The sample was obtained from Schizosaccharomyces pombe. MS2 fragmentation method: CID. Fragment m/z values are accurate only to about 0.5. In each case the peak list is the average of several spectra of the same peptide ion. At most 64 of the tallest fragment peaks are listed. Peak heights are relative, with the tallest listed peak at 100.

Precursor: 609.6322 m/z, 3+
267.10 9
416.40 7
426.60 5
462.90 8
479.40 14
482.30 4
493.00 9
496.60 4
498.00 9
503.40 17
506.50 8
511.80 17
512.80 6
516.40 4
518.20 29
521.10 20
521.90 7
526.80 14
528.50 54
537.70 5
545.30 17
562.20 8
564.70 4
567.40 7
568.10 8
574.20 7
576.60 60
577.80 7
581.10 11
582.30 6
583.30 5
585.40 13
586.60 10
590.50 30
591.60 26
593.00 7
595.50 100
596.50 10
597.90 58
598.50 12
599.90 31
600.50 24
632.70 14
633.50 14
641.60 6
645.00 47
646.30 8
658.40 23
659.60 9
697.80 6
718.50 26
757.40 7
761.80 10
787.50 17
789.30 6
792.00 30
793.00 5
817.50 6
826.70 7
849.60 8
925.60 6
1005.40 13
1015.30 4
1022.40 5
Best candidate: EDFFVHQHEIEQLR
Match confidence: 99%
Lower-ranked matches: none in contention
Modified residues: none
Calculated monoisotopic mass: 1825.8747 Da
Explained intensity: 43%
Organism: Schizosaccharomyces pombe
Order not fixed by the main ion series: Q12-R14
Annotated peaks:
416.40,y3
462.90,y7++
479.40,y11+++
511.80,b8-H2O++
521.10,b8++ or b4-H2O
526.80,y8++
528.50,y12+++
545.30,y4
585.40,b9++
595.50,y9++
645.00,y10++
658.40,y5
659.60,y5 isotope
718.50,y11++
757.40,b6-H2O
787.50,y6
792.00,y12++
849.60,y13++